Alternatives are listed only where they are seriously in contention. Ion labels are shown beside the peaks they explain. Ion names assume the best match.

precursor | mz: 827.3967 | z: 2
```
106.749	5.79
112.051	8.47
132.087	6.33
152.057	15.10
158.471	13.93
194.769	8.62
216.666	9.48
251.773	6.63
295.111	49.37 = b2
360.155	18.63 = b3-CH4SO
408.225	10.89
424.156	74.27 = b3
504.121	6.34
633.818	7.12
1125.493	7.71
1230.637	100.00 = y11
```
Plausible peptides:
#1 M[Oxidation]FEPMELTNDAVIK - 0.60
#2 another sequence or form - 0.40
Observed mass: 1652.779 Da

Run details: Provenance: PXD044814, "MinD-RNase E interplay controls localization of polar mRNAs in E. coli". Sample organism: Escherichia coli. Experimental condition: strain: chi1488 (minicell-producing); material: minicells (cell poles); extract: anti-GFP pull-down of MS2-GFP-bound RNA, on-bead tryptic digest. The protease here was trypsin. Data acquired on Q Exactive Plus. Note that fragments of known charge are reported as if singly charged.